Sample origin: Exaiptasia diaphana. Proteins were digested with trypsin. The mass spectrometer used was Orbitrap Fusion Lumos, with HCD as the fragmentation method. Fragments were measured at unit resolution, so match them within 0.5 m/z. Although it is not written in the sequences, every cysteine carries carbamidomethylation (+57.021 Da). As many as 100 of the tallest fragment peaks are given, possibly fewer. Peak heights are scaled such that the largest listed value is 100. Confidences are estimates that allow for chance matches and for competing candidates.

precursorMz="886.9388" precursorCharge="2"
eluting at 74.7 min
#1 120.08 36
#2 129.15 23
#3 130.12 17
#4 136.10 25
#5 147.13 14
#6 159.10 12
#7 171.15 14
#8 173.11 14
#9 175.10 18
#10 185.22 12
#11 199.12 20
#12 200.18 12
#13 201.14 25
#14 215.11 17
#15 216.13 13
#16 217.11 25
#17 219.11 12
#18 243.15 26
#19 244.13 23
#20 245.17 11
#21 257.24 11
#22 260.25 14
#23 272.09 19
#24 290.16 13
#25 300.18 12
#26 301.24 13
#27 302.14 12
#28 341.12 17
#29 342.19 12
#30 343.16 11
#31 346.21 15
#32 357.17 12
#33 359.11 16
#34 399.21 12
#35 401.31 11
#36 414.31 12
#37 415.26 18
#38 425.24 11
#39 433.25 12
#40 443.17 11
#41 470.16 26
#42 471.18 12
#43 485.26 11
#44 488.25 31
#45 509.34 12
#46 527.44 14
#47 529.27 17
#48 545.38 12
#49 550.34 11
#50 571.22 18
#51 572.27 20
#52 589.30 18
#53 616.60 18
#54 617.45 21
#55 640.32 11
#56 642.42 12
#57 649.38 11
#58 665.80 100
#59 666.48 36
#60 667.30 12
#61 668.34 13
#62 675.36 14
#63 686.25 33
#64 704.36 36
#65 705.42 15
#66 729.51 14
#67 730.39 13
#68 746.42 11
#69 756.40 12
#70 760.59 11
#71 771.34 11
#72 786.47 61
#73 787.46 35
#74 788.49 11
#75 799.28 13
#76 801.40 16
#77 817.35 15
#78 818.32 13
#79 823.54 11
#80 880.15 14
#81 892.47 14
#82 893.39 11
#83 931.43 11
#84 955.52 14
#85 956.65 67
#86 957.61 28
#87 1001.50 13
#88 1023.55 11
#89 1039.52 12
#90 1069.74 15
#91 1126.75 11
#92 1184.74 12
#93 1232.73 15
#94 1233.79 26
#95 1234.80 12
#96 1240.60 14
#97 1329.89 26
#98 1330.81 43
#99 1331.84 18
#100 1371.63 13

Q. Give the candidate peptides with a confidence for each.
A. (pyro)-QCSETDIAVGLQDIIK [99%]

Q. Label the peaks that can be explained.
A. 956.65 (y9); 786.47 (y7); 704.36 (b6); 787.46 (y7 M+1); 686.25 (b6-H2O); 488.25 (b4); 957.61 (y9 M+1); 470.16 (b4-H2O); 129.15 (y1-H2O); 572.27 (b5-NH3); 272.09 (b2); 589.30 (b5); 571.22 (b5-H2O); 341.12 (b3-H2O); 359.11 (b3); 817.35 (b7); 705.42 (b6 M+1); 1069.74 (y10); 729.51 (y6); 147.13 (y1); 260.25 (y2); 799.28 (b7-H2O); 1184.74 (y11)

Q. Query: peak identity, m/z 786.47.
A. m/z 786.47 corresponds to y7, i.e. the last 7 residues (GLQDIIK), charge 1+.